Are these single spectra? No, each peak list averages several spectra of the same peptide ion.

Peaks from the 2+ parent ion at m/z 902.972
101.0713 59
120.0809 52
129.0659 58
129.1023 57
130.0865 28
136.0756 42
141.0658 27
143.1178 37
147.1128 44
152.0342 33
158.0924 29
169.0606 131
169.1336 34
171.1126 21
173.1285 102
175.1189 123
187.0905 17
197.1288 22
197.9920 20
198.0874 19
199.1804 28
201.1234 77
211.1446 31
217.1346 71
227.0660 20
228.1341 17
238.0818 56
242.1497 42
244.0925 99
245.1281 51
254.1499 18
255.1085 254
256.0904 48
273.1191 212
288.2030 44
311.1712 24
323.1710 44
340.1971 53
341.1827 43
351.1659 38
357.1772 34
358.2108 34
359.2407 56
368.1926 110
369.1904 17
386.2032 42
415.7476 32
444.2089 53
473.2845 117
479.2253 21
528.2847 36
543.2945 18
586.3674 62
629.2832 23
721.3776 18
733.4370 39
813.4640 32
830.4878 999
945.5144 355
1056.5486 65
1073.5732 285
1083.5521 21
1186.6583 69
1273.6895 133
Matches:
* M(+15.99)AKGQSLQDPFLNALR, probability 99%
Molecular formula: C78H129N23O24S; Calculated mass: 1803.9302 Da; Matched intensity: 77%; Protein: RNA-binding protein Hfq (hfq, P0A6X3); Species: Escherichia coli; Residues whose order the peaks leave open: M1-Q5
Ions assigned: 101.0713 -> Q immonium, 120.0809 -> F immonium, 158.0924 -> y1-NH3, 173.1285 -> int. SL-CO, 175.1189 -> y1, 201.1234 -> int. SL, 217.1346 -> int. PF-CO, 228.1341 -> int. LN, 242.1497 -> int. LQ, 244.0925 -> int. QD, 245.1281 -> int. PF, 255.1085 -> int. GQS-H2O, 273.1191 -> int. GQS, 288.2030 -> y2, 340.1971 -> b4-CH4SO, 357.1772 -> int. LQD, 358.2108 -> int. PFL, 359.2407 -> y3, 386.2032 -> int. GQSL, 444.2089 -> int. SLQD, 473.2845 -> y4, 479.2253 -> b9-H2O(2+), 528.2847 -> y9-H2O(2+), 543.2945 -> int. PFLNA, 586.3674 -> y5, 721.3776 -> y13-NH3(2+), 733.4370 -> y6, 813.4640 -> y7-NH3, 830.4878 -> y7, 945.5144 -> y8, 1056.5486 -> y9-NH3, 1073.5732 -> y9, 1186.6583 -> y10, 1273.6895 -> y11

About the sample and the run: Biological source: Escherichia coli. Note that fragmentation was by HCD.